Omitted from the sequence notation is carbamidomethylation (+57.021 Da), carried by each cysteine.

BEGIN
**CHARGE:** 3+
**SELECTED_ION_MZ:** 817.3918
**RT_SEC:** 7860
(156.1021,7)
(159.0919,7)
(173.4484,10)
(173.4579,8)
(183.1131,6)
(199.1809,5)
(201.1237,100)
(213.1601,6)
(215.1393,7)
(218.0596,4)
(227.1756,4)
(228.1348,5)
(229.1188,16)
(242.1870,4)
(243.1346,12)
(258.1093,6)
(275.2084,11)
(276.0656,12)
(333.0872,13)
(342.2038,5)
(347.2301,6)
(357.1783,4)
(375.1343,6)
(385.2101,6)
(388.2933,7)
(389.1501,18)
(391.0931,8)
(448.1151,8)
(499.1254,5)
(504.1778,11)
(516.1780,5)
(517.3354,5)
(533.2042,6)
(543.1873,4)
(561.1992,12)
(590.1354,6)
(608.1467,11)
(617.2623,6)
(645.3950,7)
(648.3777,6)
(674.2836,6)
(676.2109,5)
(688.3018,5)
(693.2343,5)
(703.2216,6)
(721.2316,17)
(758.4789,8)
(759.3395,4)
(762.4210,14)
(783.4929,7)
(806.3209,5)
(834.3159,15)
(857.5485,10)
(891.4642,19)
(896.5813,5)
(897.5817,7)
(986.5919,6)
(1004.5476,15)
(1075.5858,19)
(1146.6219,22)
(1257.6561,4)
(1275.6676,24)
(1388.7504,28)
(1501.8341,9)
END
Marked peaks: 275.2084 y2 +KK; 388.2933 y3 +I; 517.3354 y4 +E; 648.3777 y5 +M; 762.4210 y6 +N; 891.4642 y7 +E; 1004.5476 y8 +I; 1075.5858 y9 +A; 1146.6219 y10 +A; 1275.6676 y11 +E; 1388.7504 y12 +I; 1501.8341 y13 +I; 229.1188 b2 +DI; 389.1501 b3 +C; 561.1992 b5 +GD; 721.2316 b6 +C; 1257.6561 y11-H2O; 543.1873 b5-H2O; 703.2216 b6-H2O; 201.1237 a2; 533.2042 a5; 693.2343 a6; 199.1809 int LI-CO; 215.1393 int IE-CO; 218.0596 int CG; 227.1756 int LI; 242.1870 int IK; 243.1346 int IE; 276.0656 int DC; 333.0872 int CGD; 342.2038 int DLI; 357.1783 int IEN; 375.1343 int ENM; 385.2101 int IEAA; 391.0931 int DCD; 448.1151 int GDCD; 504.1778 int DCDL
Match: DICGDCDLIIEAAIENMEIKK
Confidence: near certain
Modifications: only the fixed ones
Calculated mass: 2449.1539 Da
Precursor error: -0.1 ppm
Intensity explained: 72%
Backbone bonds with an ion: 16 of 20
Organism: Fusobacterium nucleatum
Neutral mass: 2449.154 Da
Order not shown by the fragments: D1-I2, G4-D5, D7-L8

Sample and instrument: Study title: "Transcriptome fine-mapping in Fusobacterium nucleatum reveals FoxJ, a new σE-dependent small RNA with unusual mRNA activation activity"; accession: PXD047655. Sample species: Fusobacterium nucleatum subsp. nucleatum ATCC 23726. Digestion of the proteins employed trypsin. The instrument was Orbitrap Fusion, and the fragmentation method was HCD.